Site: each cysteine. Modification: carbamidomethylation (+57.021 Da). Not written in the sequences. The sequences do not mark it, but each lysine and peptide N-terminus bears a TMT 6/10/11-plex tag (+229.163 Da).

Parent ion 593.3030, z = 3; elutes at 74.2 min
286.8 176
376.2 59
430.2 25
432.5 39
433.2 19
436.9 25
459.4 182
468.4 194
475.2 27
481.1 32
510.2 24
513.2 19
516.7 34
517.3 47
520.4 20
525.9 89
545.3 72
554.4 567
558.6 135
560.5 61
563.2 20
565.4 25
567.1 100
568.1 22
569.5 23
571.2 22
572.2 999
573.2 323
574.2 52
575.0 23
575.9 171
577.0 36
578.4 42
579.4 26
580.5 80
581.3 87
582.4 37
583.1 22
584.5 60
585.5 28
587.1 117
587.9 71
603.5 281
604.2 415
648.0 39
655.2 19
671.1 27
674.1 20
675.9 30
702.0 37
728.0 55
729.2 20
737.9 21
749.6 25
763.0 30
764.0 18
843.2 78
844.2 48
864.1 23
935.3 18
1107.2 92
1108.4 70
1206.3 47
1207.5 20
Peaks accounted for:
475.2 → y4
572.2 → y5
286.8 → y5++
671.1 → y6
843.2 → y8
864.1 → b6
935.3 → b7
468.4 → b7++
525.9 → b8++
1107.2 → b9
554.4 → b9++
1206.3 → b10
604.2 → b10++
459.4 → b7-H2O++
587.1 → parent-H2O+++
573.2 → y5 M+1
844.2 → y8 M+1
1108.4 → b9 M+1
1207.5 → b10 M+1
Best hit: SSLMDTADGVPVNSR
Confidence: near certain, 99%
Modifications: only the fixed ones; Molecular formula: C70[13C]4H125N20[15N]O27S; Monoisotopic mass: 1776.8879 Da; Mass error: -0.4 ppm; Share of listed intensity explained: 62%; Bond coverage: 6 of 14; Source protein: Disco-interacting protein 2 homolog B (Dip2b, Q3UH60); Species: Mus musculus; Measured neutral mass: 1776.887 Da

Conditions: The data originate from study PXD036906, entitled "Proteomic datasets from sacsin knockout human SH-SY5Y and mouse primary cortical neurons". Origin (species): Mus musculus. Cleavage enzyme: trypsin. Tandem mass spectra were obtained by CID. MS2 resolution: low (0.5 m/z tolerance).